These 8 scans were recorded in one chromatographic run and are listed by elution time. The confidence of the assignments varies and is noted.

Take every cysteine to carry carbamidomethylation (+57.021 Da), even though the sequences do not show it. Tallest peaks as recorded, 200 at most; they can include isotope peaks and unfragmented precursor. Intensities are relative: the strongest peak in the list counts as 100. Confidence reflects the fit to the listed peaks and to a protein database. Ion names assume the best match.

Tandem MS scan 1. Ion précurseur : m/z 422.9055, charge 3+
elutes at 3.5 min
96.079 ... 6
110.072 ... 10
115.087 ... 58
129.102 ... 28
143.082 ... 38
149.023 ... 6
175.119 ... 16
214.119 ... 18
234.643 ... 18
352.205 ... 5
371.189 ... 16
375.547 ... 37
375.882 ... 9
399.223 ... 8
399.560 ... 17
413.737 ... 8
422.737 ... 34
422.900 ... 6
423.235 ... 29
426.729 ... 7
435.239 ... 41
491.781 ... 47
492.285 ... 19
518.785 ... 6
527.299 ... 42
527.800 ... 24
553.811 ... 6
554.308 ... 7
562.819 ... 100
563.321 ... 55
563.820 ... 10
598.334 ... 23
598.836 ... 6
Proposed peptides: unassigned
Neutral mass: 1265.695 Da

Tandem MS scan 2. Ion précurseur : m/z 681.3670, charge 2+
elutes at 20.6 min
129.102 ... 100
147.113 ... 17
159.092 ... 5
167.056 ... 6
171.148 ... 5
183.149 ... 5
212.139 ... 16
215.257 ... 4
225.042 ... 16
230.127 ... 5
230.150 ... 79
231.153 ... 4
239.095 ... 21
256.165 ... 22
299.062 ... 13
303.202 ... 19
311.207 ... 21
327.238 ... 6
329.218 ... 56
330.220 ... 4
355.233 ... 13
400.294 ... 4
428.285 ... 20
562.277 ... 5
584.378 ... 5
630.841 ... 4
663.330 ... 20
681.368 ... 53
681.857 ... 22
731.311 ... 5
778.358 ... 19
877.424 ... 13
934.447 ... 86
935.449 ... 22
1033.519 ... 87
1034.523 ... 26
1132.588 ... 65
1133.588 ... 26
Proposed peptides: unidentified
Neutral mass: 1360.719 Da

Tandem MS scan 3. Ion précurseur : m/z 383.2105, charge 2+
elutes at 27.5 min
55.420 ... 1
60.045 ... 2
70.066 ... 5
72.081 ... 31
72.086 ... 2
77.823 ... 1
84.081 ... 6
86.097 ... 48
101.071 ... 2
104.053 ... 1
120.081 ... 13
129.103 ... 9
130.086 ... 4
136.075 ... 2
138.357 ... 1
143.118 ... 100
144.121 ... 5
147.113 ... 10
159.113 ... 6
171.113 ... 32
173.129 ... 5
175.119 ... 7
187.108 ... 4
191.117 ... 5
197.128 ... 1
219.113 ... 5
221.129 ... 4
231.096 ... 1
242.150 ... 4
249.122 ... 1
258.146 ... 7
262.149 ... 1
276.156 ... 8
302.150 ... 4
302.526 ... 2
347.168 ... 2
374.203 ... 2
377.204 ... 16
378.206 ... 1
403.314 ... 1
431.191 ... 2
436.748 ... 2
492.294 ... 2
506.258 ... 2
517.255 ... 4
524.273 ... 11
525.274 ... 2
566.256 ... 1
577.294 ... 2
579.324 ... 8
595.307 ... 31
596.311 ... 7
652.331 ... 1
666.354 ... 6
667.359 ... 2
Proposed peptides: no reliable match
Neutral mass: 764.406 Da

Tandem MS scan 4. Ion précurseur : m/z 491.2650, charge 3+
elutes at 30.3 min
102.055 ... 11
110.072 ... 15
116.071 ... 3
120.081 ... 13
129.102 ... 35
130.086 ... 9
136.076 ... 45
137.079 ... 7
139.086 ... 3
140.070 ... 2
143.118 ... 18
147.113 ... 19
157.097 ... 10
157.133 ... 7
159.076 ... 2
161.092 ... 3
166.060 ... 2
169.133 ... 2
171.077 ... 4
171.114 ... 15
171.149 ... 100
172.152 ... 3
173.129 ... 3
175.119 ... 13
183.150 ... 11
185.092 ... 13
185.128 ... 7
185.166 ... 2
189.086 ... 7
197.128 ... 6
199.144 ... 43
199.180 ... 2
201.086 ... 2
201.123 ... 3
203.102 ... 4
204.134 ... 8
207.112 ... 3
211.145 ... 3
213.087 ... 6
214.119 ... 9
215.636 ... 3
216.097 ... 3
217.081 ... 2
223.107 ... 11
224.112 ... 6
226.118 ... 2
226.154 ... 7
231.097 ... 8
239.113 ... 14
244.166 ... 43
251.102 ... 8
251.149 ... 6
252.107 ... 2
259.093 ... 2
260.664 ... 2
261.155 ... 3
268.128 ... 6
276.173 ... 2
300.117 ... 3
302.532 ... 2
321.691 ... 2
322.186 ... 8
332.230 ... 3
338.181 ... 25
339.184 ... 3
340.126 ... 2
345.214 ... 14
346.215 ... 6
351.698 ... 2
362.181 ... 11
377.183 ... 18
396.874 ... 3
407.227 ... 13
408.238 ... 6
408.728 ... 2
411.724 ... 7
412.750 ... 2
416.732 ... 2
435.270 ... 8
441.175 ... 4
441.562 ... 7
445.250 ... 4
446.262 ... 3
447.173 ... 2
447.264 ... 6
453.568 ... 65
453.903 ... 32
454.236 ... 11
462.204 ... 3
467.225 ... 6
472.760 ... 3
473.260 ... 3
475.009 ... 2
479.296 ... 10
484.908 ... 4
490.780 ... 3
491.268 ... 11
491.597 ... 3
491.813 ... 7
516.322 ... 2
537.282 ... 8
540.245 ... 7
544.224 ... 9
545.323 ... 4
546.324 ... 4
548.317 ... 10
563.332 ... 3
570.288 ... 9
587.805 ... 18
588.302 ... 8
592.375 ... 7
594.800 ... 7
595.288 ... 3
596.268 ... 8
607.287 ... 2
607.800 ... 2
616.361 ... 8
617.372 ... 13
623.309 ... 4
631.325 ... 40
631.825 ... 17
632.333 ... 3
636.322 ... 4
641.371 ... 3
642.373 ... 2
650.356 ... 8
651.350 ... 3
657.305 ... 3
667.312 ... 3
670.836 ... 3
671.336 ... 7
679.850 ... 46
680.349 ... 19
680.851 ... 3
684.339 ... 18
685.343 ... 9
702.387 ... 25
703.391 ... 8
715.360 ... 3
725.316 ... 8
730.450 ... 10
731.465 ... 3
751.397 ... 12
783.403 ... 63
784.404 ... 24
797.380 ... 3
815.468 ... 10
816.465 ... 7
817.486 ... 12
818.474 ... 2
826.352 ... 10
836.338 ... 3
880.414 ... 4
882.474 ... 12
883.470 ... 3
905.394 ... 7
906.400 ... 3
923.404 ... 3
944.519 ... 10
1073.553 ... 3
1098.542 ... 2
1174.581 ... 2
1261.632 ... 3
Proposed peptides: no reliable match
Neutral mass: 1470.773 Da

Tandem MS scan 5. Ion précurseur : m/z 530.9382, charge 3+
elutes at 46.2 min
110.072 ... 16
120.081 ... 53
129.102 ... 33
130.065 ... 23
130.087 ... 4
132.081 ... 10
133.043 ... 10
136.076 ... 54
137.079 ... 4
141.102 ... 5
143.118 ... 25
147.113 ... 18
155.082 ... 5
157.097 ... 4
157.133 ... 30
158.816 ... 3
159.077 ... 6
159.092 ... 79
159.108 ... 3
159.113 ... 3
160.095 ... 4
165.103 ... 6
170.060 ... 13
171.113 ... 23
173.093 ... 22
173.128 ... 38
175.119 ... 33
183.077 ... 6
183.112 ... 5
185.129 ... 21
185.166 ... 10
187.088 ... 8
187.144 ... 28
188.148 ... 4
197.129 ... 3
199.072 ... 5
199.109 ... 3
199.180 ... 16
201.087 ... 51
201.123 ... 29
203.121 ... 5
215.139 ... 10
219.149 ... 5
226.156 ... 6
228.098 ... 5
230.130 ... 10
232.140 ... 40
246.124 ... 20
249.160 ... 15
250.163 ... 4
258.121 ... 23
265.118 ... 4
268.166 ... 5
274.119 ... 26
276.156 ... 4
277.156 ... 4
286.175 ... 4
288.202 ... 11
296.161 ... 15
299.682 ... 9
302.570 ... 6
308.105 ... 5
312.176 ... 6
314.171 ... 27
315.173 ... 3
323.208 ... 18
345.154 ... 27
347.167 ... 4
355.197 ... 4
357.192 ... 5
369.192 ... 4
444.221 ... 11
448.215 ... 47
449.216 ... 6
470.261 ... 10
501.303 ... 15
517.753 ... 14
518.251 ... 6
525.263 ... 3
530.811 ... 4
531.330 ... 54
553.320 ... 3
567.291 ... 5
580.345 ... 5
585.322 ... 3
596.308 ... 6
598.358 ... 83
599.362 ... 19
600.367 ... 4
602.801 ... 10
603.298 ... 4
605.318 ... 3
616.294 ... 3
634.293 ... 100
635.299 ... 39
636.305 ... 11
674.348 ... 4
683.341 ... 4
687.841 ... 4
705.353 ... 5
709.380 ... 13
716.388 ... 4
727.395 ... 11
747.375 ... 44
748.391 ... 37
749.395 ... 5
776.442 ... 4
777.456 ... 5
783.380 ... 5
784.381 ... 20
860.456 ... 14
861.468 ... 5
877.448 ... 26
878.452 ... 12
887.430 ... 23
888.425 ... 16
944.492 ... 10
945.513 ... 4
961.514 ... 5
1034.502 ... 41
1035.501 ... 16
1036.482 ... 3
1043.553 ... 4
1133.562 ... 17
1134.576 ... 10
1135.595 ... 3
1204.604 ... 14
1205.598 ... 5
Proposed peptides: not identified
Neutral mass: 1589.793 Da

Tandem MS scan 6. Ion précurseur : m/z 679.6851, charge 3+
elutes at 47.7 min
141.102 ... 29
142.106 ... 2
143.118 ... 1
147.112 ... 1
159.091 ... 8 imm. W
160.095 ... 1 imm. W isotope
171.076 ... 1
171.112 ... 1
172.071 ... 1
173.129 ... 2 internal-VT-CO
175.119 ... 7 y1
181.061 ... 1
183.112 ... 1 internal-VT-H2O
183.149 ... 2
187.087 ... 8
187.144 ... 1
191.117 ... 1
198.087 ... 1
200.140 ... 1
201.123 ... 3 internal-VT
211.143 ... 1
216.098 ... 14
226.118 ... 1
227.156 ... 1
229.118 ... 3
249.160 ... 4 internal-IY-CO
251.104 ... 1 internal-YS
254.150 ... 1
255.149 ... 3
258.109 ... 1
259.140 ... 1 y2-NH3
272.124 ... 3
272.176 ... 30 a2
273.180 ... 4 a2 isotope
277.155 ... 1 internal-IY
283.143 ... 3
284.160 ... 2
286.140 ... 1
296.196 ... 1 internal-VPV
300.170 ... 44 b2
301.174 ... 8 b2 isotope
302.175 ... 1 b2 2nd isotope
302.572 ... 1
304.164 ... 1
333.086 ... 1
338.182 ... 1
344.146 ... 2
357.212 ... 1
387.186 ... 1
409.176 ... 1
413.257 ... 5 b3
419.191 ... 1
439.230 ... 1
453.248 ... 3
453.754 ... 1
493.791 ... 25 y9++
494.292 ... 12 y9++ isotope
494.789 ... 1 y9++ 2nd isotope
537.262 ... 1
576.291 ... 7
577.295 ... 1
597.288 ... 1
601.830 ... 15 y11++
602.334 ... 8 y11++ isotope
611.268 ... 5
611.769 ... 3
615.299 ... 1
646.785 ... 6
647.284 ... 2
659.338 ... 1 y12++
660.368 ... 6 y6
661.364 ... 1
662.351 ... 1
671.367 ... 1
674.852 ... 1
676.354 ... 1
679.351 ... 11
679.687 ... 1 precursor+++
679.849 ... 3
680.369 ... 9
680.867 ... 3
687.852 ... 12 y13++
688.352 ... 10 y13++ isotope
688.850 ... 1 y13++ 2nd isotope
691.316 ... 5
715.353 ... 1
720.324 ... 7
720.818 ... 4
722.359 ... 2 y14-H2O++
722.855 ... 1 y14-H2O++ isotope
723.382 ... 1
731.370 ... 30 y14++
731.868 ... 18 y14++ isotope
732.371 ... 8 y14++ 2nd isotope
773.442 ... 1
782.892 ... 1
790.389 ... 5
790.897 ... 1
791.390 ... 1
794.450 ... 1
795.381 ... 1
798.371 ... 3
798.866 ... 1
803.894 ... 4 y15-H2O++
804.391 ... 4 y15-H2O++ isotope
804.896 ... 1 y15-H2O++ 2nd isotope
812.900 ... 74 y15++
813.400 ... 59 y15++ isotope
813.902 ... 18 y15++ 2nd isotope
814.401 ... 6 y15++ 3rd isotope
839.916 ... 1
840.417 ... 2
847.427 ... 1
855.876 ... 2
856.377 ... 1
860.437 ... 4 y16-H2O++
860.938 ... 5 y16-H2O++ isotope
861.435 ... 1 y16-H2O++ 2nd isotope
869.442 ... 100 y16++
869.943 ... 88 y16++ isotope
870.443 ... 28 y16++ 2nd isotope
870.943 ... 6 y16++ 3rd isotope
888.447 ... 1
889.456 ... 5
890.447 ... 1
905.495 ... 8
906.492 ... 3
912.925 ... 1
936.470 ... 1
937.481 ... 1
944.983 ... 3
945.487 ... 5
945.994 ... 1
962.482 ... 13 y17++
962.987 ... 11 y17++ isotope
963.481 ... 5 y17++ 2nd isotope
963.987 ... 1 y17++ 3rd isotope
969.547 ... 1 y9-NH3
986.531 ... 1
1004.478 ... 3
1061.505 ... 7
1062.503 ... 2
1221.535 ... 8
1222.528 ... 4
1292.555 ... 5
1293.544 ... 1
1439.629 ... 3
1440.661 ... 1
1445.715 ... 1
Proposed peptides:
* IWIYSGDTDGR(me)VPVTSTR (leaning, 75%)
Neutral mass: 2036.033 Da

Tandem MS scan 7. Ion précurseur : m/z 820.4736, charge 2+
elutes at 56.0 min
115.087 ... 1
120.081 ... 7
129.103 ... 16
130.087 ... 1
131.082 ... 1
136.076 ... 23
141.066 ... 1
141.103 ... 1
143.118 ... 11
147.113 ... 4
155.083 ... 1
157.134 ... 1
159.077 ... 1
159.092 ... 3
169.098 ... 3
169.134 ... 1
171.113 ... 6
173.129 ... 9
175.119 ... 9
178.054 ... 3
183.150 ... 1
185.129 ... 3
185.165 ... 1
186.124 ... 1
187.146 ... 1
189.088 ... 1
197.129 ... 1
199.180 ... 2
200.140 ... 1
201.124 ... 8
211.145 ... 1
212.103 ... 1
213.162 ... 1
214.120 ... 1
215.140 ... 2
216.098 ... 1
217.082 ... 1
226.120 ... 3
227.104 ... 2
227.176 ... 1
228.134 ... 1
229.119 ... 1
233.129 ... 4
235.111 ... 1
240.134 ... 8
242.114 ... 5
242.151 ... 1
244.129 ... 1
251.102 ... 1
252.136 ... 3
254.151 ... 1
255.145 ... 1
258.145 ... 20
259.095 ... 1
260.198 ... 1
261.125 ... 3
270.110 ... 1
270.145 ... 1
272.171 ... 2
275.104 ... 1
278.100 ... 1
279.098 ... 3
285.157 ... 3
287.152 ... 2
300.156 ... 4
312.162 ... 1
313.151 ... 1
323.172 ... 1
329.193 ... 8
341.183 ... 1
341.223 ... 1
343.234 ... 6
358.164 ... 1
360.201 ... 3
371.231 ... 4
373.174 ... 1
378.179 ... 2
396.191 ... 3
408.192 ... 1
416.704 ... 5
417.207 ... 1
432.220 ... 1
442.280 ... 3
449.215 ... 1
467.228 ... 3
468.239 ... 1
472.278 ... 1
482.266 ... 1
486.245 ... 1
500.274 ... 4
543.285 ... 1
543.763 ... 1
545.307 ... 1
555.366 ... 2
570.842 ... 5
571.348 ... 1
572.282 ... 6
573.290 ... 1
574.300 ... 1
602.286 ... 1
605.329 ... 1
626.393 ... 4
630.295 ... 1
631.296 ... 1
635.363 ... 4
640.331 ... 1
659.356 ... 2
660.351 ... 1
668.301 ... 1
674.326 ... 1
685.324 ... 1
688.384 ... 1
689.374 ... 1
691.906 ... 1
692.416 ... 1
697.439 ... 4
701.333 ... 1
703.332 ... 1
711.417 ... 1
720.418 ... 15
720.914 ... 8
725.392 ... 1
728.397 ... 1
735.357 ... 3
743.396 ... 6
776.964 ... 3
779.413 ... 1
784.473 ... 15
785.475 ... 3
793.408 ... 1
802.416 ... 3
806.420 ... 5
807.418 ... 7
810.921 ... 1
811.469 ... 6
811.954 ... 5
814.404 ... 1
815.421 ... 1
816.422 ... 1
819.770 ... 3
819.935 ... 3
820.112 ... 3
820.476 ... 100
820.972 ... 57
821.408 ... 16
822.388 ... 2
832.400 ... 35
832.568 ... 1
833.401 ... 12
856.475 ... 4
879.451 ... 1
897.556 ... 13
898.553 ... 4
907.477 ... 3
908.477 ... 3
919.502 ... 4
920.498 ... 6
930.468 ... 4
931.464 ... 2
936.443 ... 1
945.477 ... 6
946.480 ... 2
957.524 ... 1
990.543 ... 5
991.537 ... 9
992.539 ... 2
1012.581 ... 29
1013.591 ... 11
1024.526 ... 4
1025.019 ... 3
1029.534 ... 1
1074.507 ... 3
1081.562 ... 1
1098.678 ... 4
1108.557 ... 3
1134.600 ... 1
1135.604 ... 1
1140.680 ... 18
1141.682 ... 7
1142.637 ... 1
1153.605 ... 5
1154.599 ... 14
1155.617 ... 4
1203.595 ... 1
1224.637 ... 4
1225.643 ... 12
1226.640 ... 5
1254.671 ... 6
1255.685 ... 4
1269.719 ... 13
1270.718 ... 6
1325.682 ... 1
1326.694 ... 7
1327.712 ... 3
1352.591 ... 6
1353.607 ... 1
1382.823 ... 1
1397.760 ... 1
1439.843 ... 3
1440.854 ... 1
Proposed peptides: not identified
Neutral mass: 1638.933 Da

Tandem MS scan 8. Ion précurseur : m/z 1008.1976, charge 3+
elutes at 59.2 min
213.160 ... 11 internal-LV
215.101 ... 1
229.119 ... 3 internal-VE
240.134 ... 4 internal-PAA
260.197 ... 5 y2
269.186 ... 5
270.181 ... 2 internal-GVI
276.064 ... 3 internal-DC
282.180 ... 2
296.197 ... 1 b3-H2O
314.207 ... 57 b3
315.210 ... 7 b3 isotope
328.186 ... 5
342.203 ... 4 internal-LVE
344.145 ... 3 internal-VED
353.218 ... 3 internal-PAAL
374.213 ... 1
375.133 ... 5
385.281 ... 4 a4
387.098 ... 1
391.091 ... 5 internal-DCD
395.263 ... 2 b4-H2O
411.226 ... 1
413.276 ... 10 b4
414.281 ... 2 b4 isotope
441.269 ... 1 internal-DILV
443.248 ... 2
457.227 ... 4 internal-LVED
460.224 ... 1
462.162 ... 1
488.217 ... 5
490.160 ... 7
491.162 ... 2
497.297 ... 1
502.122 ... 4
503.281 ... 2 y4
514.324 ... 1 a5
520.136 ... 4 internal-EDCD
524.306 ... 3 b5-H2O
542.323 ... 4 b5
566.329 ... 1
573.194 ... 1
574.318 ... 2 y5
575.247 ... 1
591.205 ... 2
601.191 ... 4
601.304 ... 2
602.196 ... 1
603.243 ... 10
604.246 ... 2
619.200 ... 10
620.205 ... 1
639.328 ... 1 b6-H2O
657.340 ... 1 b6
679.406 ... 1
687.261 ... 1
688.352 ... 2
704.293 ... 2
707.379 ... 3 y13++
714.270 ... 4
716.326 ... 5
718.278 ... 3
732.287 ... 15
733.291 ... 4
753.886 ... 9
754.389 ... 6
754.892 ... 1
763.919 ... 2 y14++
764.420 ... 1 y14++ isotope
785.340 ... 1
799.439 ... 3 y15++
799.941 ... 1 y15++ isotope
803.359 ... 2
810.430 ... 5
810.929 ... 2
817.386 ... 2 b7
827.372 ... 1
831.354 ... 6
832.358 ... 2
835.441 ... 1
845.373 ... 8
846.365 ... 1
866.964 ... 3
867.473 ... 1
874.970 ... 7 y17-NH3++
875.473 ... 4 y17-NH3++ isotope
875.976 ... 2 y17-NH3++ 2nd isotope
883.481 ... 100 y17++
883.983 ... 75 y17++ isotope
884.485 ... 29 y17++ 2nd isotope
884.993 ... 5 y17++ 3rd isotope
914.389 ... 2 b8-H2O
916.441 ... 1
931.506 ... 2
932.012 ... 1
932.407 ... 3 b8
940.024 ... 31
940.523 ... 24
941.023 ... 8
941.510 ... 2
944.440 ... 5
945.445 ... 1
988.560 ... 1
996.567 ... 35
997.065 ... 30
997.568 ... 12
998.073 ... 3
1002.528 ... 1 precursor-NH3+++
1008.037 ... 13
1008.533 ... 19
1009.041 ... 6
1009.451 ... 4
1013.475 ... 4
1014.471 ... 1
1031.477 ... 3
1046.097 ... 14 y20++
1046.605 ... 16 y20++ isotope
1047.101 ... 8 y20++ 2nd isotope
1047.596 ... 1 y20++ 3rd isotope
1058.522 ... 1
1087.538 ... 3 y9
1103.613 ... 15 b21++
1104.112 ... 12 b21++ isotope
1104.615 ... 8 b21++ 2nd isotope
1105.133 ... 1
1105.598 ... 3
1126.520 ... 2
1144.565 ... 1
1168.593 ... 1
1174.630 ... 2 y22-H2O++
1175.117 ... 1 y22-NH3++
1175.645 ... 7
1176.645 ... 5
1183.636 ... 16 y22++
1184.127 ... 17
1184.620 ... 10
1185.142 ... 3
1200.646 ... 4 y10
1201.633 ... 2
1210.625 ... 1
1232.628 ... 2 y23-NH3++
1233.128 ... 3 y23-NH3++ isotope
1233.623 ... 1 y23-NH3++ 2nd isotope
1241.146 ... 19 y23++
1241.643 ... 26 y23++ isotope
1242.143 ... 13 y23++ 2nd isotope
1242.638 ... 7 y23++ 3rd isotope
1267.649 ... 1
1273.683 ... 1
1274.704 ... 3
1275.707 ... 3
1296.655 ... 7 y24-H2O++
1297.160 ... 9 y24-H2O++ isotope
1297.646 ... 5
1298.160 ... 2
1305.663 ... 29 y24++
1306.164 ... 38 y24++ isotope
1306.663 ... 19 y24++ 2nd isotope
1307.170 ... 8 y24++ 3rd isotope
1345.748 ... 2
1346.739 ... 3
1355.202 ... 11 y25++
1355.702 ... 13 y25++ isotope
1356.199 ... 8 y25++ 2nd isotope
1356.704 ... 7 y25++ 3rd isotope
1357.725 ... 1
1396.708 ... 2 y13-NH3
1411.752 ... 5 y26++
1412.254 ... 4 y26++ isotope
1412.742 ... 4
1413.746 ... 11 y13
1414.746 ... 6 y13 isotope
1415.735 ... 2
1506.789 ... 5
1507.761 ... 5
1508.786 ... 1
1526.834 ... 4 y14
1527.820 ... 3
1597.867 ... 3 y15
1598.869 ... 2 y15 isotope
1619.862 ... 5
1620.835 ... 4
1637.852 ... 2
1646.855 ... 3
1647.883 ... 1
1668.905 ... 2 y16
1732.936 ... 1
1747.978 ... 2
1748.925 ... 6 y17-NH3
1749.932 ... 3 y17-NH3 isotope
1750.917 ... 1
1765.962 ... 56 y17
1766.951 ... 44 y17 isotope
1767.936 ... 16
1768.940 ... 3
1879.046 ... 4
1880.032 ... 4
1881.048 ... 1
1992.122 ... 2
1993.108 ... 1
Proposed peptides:
* SILVEDCDILVPAALGGVINRENANEIK (fairly confident, 95%)
* SILVEDCDIVLPAALGGVINRENANEIK (doubtful, 5%)
Calculated mass: 3021.5805 Da; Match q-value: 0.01; Neutral mass: 3021.571 Da; Cleavage: one end was not made by the enzyme; Stretches of unproven order: S1-I2, I9-V11, G16-V18, N20-R21, E22-N23, N25-E26, I27-K28

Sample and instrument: Digested with trypsin. Note that the instrument was Q Exactive HF.